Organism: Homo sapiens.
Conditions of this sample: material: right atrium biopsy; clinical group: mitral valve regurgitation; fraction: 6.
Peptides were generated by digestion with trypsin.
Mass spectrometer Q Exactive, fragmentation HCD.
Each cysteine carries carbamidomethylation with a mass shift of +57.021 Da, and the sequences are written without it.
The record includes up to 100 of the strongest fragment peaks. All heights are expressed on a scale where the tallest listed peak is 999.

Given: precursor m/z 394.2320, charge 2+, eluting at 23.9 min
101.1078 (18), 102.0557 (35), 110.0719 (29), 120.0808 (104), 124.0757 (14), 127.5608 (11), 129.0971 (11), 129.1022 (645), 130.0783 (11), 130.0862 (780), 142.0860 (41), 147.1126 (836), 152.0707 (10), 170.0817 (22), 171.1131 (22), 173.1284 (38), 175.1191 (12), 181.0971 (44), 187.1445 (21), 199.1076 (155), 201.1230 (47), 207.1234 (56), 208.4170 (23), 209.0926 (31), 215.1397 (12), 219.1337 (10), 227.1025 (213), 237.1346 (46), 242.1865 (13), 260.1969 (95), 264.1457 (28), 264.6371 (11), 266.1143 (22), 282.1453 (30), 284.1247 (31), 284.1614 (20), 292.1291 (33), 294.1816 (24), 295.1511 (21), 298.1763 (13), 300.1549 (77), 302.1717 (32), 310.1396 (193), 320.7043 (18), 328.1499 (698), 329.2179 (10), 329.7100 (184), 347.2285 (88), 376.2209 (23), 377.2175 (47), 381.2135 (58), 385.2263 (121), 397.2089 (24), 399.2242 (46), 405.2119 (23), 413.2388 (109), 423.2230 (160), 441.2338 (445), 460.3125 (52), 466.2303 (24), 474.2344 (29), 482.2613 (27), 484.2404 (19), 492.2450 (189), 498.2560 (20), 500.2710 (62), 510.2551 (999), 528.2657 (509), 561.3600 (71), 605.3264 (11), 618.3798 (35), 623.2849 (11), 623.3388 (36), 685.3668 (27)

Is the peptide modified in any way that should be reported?
No.

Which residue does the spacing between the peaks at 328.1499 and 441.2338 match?
The spacing of 113.0839 matches leucine or isoleucine (L/I), whose residue mass is 113.0841.

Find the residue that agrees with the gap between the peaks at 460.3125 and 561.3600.
Delta = 101.0475; match: threonine (T) (residue mass 101.0477).

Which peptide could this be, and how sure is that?
EPTLSLK
Estimated probability: 0.99

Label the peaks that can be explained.
147.1126  y1
260.1969  y2
347.2285  y3
460.3125  y4
561.3600  y5
329.7100  y6^2
227.1025  b2
328.1499  b3
441.2338  b4
528.2657  b5
129.1022  y1-H2O
130.0862  y1-NH3
242.1865  y2-H2O
329.2179  y3-H2O
320.7043  y6-H2O^2
209.0926  b2-H2O
310.1396  b3-H2O
423.2230  b4-H2O
510.2551  b5-H2O
623.3388  b6-H2O
102.0557  a1
199.1076  a2
300.1549  a3
413.2388  a4
500.2710  a5
385.2263  precursor-H2O^2
173.1284  LS-CO internal
187.1445  TL-CO internal
201.1230  LS internal
215.1397  TL internal
284.1614  TLS-H2O internal
302.1717  TLS internal
399.2242  PTLS internal
101.1078  imm K